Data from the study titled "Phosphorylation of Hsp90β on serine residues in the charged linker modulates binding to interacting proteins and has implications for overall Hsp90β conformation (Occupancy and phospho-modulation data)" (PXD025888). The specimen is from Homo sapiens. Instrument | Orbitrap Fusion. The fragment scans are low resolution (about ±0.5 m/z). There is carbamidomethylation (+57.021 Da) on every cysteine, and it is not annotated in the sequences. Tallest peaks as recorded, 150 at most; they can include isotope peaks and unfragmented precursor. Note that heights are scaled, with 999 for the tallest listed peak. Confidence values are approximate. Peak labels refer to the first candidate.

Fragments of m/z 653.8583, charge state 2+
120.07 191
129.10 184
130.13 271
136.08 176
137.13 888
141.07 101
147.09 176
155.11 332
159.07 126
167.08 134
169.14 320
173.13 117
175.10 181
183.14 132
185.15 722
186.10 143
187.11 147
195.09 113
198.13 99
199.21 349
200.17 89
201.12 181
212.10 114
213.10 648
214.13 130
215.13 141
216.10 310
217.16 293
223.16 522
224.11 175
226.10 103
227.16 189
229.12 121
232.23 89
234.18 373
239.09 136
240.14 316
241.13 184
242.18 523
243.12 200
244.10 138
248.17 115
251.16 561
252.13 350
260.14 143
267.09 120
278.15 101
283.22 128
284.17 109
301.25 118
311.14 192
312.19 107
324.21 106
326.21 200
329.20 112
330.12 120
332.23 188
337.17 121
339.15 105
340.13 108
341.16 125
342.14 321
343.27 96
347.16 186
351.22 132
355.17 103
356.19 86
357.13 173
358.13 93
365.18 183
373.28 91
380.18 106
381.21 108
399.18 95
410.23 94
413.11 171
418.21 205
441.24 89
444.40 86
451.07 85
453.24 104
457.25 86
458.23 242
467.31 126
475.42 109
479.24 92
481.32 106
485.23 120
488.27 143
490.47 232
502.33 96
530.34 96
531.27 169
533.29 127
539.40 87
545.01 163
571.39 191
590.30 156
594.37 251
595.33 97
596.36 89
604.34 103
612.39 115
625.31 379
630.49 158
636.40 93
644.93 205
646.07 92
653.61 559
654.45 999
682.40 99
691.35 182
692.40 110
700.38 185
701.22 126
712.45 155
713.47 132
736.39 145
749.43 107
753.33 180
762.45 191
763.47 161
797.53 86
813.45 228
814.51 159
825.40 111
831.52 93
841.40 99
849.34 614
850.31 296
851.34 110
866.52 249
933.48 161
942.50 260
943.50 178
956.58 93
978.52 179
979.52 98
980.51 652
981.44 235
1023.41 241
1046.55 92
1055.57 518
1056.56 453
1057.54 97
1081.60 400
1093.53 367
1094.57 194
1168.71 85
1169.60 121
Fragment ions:
- y1-H2O, 137.13
- y1, 155.11
- b2-H2O, 234.18
- y2, 242.18
- a3, 337.17
- y3-H2O, 339.15
- y3-NH3, 340.13
- b3-H2O, 347.16
- y3, 357.13
- b3, 365.18
- y4-NH3, 441.24
- y4, 458.23
- y5, 571.39
- b5-NH3, 590.30
- precursor-H2O^2+, 644.93
- y6, 700.38
- b6, 736.39
- y7, 813.45
- b7, 849.34
- b7 M+1, 850.31
- b8-NH3, 933.48
- y8, 942.50
- y8 M+1, 943.50
- y9, 1055.57
Ranking:
  DK(+8.01)LELEITDSK(+8.01) [very strong]
PTMs: a heavy SILAC label on K2 and a heavy SILAC label on K11
Molecular formula: C43[13C]12H95N9[15N]4O22
Monoisotopic mass: 1305.6999 Da
Precursor error: +1.7 ppm
Matched intensity: 22%
Cleavages seen: 9 of 10
From protein: General vesicular transport factor p115 (USO1, O60763)
Protein's organism: Homo sapiens
Residues whose order the peaks leave open: D1-K2